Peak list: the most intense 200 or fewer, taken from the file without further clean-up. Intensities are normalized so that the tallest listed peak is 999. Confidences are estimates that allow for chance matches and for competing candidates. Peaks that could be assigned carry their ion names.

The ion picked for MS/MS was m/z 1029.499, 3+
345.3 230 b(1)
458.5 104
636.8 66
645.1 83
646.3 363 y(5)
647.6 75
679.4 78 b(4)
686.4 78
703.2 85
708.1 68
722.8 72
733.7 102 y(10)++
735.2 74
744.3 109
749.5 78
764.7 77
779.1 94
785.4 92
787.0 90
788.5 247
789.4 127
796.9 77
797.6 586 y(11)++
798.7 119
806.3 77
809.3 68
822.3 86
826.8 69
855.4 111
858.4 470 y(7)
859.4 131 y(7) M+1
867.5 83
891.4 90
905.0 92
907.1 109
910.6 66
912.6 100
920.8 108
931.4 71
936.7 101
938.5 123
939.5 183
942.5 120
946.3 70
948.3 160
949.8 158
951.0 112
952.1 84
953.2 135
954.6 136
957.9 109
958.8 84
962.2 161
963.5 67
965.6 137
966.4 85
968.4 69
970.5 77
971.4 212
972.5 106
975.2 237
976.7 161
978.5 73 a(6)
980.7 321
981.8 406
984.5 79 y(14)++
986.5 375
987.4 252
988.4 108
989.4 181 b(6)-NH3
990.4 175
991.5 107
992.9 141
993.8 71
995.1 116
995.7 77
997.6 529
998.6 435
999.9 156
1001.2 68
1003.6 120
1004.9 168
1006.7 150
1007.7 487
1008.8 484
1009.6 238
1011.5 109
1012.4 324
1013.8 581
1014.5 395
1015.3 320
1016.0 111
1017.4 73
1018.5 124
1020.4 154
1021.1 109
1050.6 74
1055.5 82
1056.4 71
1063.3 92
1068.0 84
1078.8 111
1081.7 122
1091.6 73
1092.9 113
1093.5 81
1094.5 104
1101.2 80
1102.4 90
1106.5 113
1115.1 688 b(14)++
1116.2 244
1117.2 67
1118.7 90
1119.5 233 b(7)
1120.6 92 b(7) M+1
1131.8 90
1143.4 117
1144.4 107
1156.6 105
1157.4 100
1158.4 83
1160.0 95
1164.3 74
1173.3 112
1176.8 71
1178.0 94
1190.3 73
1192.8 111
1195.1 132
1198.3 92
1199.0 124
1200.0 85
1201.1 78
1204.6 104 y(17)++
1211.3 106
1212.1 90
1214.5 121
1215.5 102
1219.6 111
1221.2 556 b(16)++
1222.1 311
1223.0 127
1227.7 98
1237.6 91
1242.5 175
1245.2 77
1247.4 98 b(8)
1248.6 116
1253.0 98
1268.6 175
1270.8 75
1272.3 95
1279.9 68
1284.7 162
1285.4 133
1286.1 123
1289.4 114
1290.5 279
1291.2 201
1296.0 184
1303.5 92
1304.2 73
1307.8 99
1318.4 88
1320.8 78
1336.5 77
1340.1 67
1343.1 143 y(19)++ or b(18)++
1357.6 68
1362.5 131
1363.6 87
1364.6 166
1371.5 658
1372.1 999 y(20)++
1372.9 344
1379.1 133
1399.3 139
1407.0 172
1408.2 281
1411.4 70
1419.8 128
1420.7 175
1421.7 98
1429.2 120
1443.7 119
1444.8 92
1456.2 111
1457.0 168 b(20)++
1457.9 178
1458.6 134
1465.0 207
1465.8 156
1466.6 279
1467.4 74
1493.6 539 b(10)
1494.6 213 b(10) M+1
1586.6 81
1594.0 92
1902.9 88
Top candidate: (+229.16)-N(+0.98)GNYC(+125.05)VLQMDQSYK(+229.16)PDENEVR
Certainty: 85%
Other contenders: (+229.16)-NGN(+0.98)YC(+125.05)VLQMDQSYK(+229.16)PDENEVR, 10%
The site of the modification is ambiguous.
Formula: C126[13C]8H206N32[15N]2O45S2; Theoretical neutral mass: 3085.4527 Da; Matched intensity: 20%; Backbone bonds with an ion: 9 of 20; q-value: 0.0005; Protein match: Bifunctional purine biosynthesis protein ATIC (Atic, Q9CWJ9); Location: 359-379

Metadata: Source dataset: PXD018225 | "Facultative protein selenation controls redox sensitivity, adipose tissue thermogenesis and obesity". The sample originates from Mus musculus. Digested with trypsin. Mass spectrometer LTQ Orbitrap Velos, fragmentation CID. Fragment m/z values are accurate only to about 0.5.